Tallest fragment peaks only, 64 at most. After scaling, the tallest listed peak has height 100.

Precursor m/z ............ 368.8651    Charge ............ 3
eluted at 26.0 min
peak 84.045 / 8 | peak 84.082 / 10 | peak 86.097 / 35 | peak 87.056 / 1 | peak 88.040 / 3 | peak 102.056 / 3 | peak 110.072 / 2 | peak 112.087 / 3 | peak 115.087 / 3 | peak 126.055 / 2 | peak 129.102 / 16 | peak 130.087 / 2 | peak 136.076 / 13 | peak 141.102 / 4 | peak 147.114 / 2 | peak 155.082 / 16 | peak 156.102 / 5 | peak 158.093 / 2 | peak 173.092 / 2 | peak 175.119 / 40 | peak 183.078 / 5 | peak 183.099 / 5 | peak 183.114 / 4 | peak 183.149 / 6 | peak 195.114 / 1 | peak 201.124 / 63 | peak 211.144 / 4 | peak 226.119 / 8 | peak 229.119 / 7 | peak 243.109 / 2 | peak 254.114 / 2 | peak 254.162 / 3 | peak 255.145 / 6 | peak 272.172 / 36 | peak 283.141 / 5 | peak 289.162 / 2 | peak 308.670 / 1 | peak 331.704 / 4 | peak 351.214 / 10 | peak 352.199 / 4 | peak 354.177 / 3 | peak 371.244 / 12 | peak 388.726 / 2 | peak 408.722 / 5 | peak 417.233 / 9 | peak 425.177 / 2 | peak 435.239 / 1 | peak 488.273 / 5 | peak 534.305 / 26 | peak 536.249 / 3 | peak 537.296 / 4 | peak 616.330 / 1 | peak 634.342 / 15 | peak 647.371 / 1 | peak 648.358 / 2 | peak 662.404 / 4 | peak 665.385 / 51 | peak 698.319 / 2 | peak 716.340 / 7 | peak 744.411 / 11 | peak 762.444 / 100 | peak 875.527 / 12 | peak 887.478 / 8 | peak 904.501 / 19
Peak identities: 175.119: y1 +R; 272.172: y2 +P; 371.244: y3 +V; 534.305: y4 +Y; 662.404: y5 +K; 331.704: y5^2; 388.726: y6^2 +N; 417.233: y7^2 +G; 904.501: y8 +A; 488.273: y9^2 +A; 158.093: y1-17; 254.162: y2-18; 255.145: y2-17; 408.722: y7-17^2; 887.478: y8-17; 183.078: b2-18; 254.114: b3-18; 425.177: b5-18; 716.340: b7-18; 102.056: a1; 173.092: a2; 243.109: internal AGN; 84.045: immonium E-18; 84.082: immonium K-17; 87.056: immonium N; 112.087: immonium R-17; 136.076: immonium Y
Putative peptide: EAAGNKYVPR
How sure: 0.99
Theoretical neutral mass: 1103.5724 Da
Share of listed intensity explained: 36%
Bond coverage: 9 of 9
Measured neutral mass: 1103.573 Da

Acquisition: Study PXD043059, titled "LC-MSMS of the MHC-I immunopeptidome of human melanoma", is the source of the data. The sample under study is from Homo sapiens. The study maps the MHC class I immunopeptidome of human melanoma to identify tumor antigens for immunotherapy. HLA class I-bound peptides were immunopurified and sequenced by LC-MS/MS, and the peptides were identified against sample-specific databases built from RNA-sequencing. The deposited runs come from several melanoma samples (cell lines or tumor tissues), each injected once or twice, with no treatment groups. Sample conditions: extract: MHC class I immunoprecipitated peptides. No protease digestion was performed before the peptides were measured. Data acquired on orbitrap.